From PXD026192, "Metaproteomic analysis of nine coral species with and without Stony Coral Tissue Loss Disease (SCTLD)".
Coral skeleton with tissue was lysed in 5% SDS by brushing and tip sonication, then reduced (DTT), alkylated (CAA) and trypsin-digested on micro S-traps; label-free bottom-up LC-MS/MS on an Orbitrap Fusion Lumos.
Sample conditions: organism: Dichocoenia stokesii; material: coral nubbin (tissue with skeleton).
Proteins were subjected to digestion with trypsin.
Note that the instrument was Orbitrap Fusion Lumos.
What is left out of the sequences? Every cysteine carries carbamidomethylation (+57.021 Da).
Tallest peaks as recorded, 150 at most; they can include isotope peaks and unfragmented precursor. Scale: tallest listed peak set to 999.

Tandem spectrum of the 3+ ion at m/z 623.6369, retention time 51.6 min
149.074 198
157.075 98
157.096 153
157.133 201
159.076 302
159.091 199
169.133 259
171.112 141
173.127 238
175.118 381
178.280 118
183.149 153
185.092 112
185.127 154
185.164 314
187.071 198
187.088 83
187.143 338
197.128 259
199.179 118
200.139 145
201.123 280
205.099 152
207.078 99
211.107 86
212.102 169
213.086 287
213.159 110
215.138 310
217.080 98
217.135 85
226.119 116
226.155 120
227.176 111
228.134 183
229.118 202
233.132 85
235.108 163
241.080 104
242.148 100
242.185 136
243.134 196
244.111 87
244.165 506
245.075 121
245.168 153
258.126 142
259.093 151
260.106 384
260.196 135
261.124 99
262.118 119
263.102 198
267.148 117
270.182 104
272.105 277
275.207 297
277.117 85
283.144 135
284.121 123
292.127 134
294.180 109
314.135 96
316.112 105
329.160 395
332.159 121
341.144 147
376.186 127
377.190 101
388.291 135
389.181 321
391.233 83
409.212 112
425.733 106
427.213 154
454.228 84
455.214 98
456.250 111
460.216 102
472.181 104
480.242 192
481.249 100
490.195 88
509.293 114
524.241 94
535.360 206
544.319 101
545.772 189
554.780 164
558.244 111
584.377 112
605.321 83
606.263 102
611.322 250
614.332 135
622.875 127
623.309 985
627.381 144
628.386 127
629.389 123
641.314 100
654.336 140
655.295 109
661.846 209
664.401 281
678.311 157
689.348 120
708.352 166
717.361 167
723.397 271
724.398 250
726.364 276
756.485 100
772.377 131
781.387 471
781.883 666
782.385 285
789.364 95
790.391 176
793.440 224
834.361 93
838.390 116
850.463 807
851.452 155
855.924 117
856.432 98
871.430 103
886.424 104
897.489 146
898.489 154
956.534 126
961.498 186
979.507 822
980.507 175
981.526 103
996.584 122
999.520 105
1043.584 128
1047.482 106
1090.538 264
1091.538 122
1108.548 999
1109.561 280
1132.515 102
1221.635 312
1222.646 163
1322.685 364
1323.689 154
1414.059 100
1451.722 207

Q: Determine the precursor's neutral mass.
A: Result 1867.889 Da; calc: (m/z − 1.00728) × 3.

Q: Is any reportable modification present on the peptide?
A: The answer is no.

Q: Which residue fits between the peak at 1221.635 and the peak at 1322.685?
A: The distance between the peaks is 101.050, which fits the residue mass of threonine (T), 101.048.

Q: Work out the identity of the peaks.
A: 275.207 -> y(2); 388.291 -> y(3); 535.360 -> y(4); 664.401 -> y(5); 793.440 -> y(6); 850.463 -> y(7); 425.733 -> y(7)^2+; 979.507 -> y(8); 1108.548 -> y(9); 554.780 -> y(9)^2+; 1221.635 -> y(10); 611.322 -> y(10)^2+; 1322.685 -> y(11); 661.846 -> y(11)^2+; 1451.722 -> y(12); 726.364 -> y(12)^2+; 790.391 -> y(13)^2+; 855.924 -> y(14)^2+; 159.076 -> b(2); 961.498 -> y(8)-18; 1090.538 -> y(9)-18; 545.772 -> y(9)-18^2+; 717.361 -> y(12)-18^2+; 781.387 -> y(13)-18^2+; 781.883 -> y(13)-17^2+; 272.105 -> b(3)-18; 262.118 -> a(3); 316.112 -> int. EEG; 490.195 -> int. TMQE; 782.385 -> y(13)-17^2+ isotope; 856.432 -> y(14)^2+ isotope; 980.507 -> y(8) isotope; 1091.538 -> y(9)-18 isotope; 1109.561 -> y(9) isotope; 1222.646 -> y(10) isotope; 1323.689 -> y(11) isotope

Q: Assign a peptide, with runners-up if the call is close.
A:
1. GTMQETIEEGEEFLKK [0.99]